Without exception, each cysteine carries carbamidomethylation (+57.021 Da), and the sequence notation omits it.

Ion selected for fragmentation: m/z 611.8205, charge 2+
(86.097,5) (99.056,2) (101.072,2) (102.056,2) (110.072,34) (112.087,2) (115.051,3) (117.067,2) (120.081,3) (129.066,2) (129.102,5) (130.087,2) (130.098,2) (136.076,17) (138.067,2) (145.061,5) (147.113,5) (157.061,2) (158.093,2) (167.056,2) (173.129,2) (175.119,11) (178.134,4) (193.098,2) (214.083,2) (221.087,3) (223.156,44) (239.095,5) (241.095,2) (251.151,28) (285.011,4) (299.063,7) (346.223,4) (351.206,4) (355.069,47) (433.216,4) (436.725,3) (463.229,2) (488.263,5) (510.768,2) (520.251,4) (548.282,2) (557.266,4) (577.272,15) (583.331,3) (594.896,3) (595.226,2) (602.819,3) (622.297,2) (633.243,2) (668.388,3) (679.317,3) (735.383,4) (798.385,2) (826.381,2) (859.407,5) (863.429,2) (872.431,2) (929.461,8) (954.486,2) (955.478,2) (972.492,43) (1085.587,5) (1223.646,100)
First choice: HILNEQHGFK
Confidence in the match: 99%
Modifications: none; Formula: C55H83N17O15; Calculated mass: 1221.6255 Da; Error: +0.8 ppm; Intensity explained: 44%; Bond coverage: 7 of 9; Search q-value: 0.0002; Observed mass: 1221.626 Da; Residues the ladder does not order: N4-Q6
Peak annotations: 86.097 = L/I immonium; 101.072 = Q immonium; 102.056 = E immonium; 110.072 = H immonium; 120.081 = F immonium; 129.102 = y1-H2O; 130.087 = y1-NH3; 147.113 = y1; 223.156 = a2; 251.151 = b2; 346.223 = b3-H2O; 351.206 = y3; 436.725 = b7++; 488.263 = y4; 602.819 = p-H2O++; 735.383 = b6; 859.407 = y7; 872.431 = b7; 929.461 = b8; 954.486 = y8-H2O; 955.478 = y8-NH3; 972.492 = y8; 1085.587 = y9

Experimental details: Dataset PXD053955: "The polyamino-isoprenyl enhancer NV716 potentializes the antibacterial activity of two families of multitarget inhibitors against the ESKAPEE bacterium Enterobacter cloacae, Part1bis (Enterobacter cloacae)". Organism(s): Enterobacter cloacae. The protease used was trypsin. The instrument in this experiment was Q Exactive Plus. Where isotope peaks gave a fragment's charge, it was converted to its singly charged m/z.